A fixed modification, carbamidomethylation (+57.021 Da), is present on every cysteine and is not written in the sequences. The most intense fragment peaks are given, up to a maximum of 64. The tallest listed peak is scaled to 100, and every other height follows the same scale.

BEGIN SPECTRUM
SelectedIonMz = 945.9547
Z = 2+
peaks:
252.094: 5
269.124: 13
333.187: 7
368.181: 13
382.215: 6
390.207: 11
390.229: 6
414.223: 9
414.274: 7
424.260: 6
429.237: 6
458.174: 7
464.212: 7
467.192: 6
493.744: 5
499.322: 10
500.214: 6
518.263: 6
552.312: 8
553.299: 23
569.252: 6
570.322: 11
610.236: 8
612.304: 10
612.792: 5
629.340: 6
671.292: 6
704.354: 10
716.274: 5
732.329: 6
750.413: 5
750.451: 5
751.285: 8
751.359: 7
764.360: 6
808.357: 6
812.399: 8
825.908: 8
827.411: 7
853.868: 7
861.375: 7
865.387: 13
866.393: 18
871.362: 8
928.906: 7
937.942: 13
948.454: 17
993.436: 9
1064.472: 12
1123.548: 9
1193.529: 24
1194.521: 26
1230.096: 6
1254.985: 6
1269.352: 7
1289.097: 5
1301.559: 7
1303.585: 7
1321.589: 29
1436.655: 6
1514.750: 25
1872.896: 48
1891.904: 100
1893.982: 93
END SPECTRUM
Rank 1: QGTVALQEAQDTMQGTGR 0.90
Modified residues: none
Theoretical neutral mass: 1889.8901 Da
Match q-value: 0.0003
Taxon: Mus musculus
Neutral mass: 1889.895 Da
Identified fragments:
mz,ion
269.124,b3-H2O
333.187,y3
390.207,y4
518.263,y5
552.312,b6-H2O
553.299,b6-NH3
570.322,b6
732.329,y7-H2O
827.411,b8
865.387,y8
993.436,y9
1064.472,y10
1123.548,b11-H2O
1193.529,y11
1303.585,y12-H2O
1321.589,y12

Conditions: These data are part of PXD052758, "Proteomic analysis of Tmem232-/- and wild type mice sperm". The biological material was derived from Mus musculus. Sample conditions: material: sperm from caudal epididymis; time: 8 weeks old; multiplexed genotypes: Tmem232 knockout and wild type. Peptides were generated by digestion with trypsin. Run on timsTOF Pro. Multiply charged fragments may be listed at their singly charged m/z, since the data were charge-deconvoluted.